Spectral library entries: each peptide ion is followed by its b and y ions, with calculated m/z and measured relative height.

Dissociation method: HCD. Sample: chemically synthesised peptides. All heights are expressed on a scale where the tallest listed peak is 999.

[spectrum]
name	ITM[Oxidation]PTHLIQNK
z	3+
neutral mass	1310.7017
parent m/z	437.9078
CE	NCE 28
#M/Z, Relative, assignment
147.113, 130, y1
215.139, 170, b2
261.156, 220, y2
349.171, 20, b6++
362.174, 10, b3
376.724, 180, y6++
389.214, 140, y3
427.248, 110, y7++
475.775, 969, y8++
502.298, 260, y4
549.292, 559, y9++
599.816, 839, y10++
615.382, 220, y5
697.334, 60, b6
752.441, 230, y6
810.418, 80, b7
853.489, 120, y7
950.542, 999, y8

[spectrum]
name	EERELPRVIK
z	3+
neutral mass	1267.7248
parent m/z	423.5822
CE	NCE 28
#M/Z, Relative, assignment
147.113, 240, y1
260.197, 30, y2
306.713, 60, y5++
363.255, 110, y6++
415.194, 30, b3
427.777, 20, y7++
455.741, 420, b7++
505.275, 430, b8++
515.366, 20, y4
544.236, 160, b4
561.817, 999, b9++
612.419, 150, y5
657.320, 60, b5

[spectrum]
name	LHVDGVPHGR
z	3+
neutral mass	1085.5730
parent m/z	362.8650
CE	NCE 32
#M/Z, Relative, assignment
175.119, 130, y1
185.103, 200, y3++
232.140, 310, y2
233.630, 509, y4++
251.150, 450, b2
350.219, 60, b3
369.199, 519, y3
465.246, 10, b4
466.252, 999, y4
522.267, 160, b5
621.336, 40, b6
622.342, 170, y6
737.369, 160, y7
836.437, 20, y8

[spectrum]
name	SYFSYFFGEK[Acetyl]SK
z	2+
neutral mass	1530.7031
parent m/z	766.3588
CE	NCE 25
#M/Z, Relative, assignment
147.113, 30, y1
234.145, 90, y2
251.103, 589, b2
398.171, 290, b3
404.250, 140, y3
485.203, 180, b4
524.261, 40, y8++
533.293, 80, y4
590.314, 539, y5
641.311, 270, y10++
648.266, 40, b5
737.383, 679, y6
795.335, 40, b6
884.451, 999, y7
942.403, 30, b7
1047.515, 589, y8
1134.547, 889, y9
1281.615, 569, y10

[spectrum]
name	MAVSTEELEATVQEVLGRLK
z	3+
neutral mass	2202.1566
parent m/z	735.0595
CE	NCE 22
#M/Z, Relative, assignment
203.085, 309, b2
302.153, 162, b3
389.185, 44, b4
671.888, 44, y12++
728.430, 73, y13++
792.951, 132, y14++
857.473, 191, y15++
907.997, 294, y16++
951.513, 999, y17++
1001.047, 749, y18++
1036.565, 309, y19++

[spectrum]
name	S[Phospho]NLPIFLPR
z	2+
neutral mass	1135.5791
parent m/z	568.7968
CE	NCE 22
#M/Z, Relative, assignment
272.172, 110, y2
282.049, 130, b2
371.734, 220, y6++
385.256, 80, y3
395.133, 320, b3
428.276, 50, y7++
532.324, 80, y4
605.269, 20, b5
645.408, 30, y5
742.461, 999, y6
752.338, 20, b6
855.545, 20, y7
865.422, 10, b7

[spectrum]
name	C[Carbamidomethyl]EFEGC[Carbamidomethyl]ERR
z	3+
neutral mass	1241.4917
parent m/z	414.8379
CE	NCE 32
#M/Z, Relative, assignment
166.114, 80, y2++
175.119, 230, y1
290.081, 90, b2
310.650, 20, y4++
331.220, 50, y2
339.161, 529, y5++
403.682, 350, y6++
437.149, 20, b3
477.217, 999, y7++
541.738, 310, y8++
677.315, 20, y5